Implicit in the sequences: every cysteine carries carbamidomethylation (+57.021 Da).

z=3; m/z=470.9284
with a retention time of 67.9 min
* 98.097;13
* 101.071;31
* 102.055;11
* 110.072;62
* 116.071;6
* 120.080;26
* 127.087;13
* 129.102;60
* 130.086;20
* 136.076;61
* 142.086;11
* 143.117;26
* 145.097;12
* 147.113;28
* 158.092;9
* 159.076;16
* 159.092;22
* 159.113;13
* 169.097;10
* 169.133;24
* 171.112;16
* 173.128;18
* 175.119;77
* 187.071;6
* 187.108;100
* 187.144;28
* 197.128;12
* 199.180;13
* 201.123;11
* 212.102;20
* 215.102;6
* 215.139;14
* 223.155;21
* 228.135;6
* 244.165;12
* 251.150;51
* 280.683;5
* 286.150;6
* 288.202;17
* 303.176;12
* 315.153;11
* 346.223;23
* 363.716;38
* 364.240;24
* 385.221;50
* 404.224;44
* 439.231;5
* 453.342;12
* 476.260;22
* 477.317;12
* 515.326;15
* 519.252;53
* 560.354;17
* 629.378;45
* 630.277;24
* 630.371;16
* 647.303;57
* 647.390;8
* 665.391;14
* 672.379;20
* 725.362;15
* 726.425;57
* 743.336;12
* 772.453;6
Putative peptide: HLLLTSVQDTQR, almost certain, 99%
Elemental formula: C60H103N19O20 | Monoisotopic mass: 1409.7627 Da | Mass error: +0.5 ppm | Share of listed intensity explained: 35% | Bond coverage: 8 of 11 | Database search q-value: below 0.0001 | Order not fixed by the main ion series: H1-L2, T5-S6
Assigned peaks: y1 +R = 175.119; y2 +Q = 303.176; y3 +T = 404.224; y4 +D = 519.252; y5 +Q = 647.303; b2 +HL = 251.150; b4 +LL = 477.317; b6 +TS = 665.391; y1-NH3 = 158.092; y2-NH3 = 286.150; y5-NH3 = 630.277; y5-H2O^2 = 315.153; b3-H2O = 346.223; b5-H2O = 560.354; b5-H2O^2 = 280.683; b6-H2O = 647.390; a2 = 223.155; Imm-Q = 101.071; Imm-H = 110.072

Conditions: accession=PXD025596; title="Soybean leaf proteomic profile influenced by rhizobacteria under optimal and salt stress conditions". Organism: Glycine max. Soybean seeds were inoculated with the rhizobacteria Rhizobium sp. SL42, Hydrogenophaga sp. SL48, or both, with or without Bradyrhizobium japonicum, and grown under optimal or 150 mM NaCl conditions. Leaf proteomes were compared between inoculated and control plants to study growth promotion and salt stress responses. Proteins were subjected to digestion with trypsin. Instrument | Q Exactive HF.